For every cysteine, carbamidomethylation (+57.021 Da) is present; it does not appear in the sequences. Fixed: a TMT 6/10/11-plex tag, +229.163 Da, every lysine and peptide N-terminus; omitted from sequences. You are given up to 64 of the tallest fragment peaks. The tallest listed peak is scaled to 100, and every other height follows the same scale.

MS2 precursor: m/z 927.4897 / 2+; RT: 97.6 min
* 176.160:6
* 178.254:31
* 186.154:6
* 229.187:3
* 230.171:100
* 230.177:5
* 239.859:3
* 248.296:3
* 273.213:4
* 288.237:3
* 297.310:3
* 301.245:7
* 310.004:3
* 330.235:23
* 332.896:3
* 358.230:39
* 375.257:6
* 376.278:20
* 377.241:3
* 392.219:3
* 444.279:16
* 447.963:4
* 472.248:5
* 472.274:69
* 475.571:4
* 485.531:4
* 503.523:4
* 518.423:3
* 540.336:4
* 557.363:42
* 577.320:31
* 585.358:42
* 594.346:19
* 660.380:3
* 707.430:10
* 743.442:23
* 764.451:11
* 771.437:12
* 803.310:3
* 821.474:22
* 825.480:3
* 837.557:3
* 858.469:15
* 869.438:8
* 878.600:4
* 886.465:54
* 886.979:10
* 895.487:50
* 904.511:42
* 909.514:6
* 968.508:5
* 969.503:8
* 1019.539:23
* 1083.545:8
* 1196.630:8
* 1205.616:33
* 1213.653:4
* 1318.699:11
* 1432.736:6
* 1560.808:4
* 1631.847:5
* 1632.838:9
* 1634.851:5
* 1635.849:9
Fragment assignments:
- tag ion, 230.171
- a(1), 330.235
- b(1), 358.230
- y(1), 376.278
- a(2), 444.279
- b(2), 472.274
- a(3), 557.363
- y(2)-NH3, 577.320
- b(3), 585.358
- y(2), 594.346
- y(3), 707.430
- a(4), 743.442
- y(4), 764.451
- b(4), 771.437
- y(5), 821.474
- a(5), 858.469
- b(5)-NH3, 869.438
- b(5), 886.465
- prec-CH4SO 2+, 895.487
- y(6)-CH4SO, 904.511
- y(6), 968.508
- b(6)-CH4SO, 969.503
- y(7)-CH4SO, 1019.539
- y(7), 1083.545
- b(9)-CH4SO, 1196.630
- y(8)-CH4SO, 1205.616
- y(9)-CH4SO, 1318.699
Proposed peptide: QNIWDM(ox)GGLW(diox)K
Confidence: good, 90%
Molecular formula: C78[13C]8H130N18[15N]2O23S
Theoretical neutral mass: 1852.9547 Da
Precursor error: +5.4 ppm
Explained intensity: 79%
Order taken from the database: none

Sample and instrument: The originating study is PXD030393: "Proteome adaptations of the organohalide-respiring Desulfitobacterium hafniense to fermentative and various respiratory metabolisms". Origin (species): Desulfitobacterium hafniense DCB-2. Experimental condition: strain: DCB-2; material: cells; extract: OFF-Gel peptide fraction; fraction: 06. Protease: trypsin. Instrument: Orbitrap Fusion Lumos; fragmentation: HCD.